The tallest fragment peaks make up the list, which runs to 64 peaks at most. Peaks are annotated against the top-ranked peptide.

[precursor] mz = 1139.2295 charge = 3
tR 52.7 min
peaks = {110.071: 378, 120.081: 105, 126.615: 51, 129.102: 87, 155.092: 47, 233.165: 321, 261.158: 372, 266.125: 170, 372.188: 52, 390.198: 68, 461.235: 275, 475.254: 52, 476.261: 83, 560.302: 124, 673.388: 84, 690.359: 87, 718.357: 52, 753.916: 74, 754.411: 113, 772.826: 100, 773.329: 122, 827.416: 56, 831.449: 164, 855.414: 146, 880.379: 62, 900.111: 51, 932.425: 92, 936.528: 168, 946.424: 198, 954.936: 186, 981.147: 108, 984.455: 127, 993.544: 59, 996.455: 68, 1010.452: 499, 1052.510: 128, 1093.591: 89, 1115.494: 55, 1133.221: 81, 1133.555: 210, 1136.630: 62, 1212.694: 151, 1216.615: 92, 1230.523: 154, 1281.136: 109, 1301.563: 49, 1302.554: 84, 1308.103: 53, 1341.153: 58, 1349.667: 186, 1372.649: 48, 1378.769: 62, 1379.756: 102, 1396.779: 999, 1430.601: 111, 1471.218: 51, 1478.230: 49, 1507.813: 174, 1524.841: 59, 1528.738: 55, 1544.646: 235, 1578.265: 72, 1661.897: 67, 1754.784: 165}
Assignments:
110.071  immonium H
120.081  immonium F
129.102  y1-H2O
233.165  a2
261.158  b2
266.125  internal HQ
372.188  y3-H2O
390.198  y3
461.235  y4
475.254  b4
476.261  internal PLHQ
560.302  y5
673.388  y6
690.359  a6
718.357  b6
753.916  y14-H2O++
754.411  y14-NH3++
772.826  b13++
773.329  b13++ iso1
827.416  a7
831.449  y15++
855.414  b7
936.528  y17++
946.424  b16++
984.455  b8
993.544  y18++
1010.452  b17++
1052.510  y28+++
1093.591  y20++
1115.494  b9
1133.221  parent-H2O+++
1133.555  parent-NH3+++
1212.694  y11
1216.615  y22++
1230.523  b10
1281.136  y23++
1301.563  b11
1308.103  b23++
1341.153  y24-NH3++
1349.667  y24++
1378.769  y13-H2O
1379.756  y13-NH3
1396.779  y13
1430.601  b12
1471.218  y26++
1478.230  b26++
1507.813  y14-NH3
1524.841  y14
1528.738  y27++
1544.646  b13
1578.265  b28++
1661.897  y15
1754.784  b15
Proposed peptide: FIVDGWHEMDAENPLHQPSPSLNKLVAENK 0.99
Error: -0.0 ppm
Share of listed intensity explained: 90%
Organism: Homo sapiens
Residues the ladder does not order: F1-I2, G5-W6, P14-L15, P18-S19, P20-N23, N29-K30

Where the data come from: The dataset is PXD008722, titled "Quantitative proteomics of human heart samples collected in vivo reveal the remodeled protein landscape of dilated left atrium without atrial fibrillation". Source species: Homo sapiens. Sample conditions: material: right atrium biopsy; clinical group: mitral valve regurgitation; fraction: 4. The protease here was trypsin. Instrument: Q Exactive (fragmentation by HCD).